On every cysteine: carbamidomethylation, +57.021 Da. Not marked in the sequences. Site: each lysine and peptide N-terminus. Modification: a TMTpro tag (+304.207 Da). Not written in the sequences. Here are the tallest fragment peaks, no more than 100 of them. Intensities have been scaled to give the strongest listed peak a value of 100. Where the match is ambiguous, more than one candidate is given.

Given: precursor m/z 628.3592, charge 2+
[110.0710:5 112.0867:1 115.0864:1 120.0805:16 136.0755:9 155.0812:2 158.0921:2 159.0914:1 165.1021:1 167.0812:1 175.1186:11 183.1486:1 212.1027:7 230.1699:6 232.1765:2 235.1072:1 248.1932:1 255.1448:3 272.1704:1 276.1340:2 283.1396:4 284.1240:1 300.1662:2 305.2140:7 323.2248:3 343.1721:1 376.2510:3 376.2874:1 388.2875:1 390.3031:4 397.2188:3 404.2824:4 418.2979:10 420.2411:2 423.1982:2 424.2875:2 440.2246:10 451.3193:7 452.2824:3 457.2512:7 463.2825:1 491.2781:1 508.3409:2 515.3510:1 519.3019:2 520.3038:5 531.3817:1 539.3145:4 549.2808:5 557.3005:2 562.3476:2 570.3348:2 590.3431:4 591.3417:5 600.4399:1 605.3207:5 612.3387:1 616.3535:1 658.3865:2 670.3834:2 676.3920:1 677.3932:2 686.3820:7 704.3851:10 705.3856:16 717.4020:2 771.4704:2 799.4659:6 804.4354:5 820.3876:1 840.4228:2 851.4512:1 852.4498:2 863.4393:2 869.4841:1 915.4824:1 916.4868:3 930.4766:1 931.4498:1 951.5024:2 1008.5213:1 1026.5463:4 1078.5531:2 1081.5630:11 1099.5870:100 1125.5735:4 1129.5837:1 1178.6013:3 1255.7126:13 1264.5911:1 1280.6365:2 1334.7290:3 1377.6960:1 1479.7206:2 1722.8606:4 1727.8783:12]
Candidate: FSFLPGGAR
Assignment confidence: 0.99
Other contenders: -
Molecular formula: C53[13C]7H91N13[15N]2O14
Mass error: -0.6 ppm
Backbone bonds with an ion: 5 of 8
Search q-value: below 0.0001
Protein match: FAD-linked sulfhydryl oxidase ALR (Gfer, P56213)
Protein positions: 16-24
Species: Mus musculus
Precursor neutral mass: 1254.704 Da
Order taken from the database: P5-A8
Peak identities: immonium R-NH3 112.0867, immonium F 120.0805, y1-NH3 158.0921, y1 175.1186, tag ion 305.2140, y4-NH3 343.1721, a1 424.2875, y5-NH3 440.2246, b1 452.2824, y5 457.2512, b2 539.3145, y6 570.3348, a3 658.3865, b3 686.3820, y7 717.4020, a4 771.4704, b4 799.4659, y8 804.4354, p 1255.7126

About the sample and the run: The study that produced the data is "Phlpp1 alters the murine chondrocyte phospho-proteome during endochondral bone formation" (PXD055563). Species: Mus musculus. The sample: material: chondrocytes; extract: total protein (unenriched); fraction: 09. enzyme=trypsin. MS used: Orbitrap Fusion Lumos.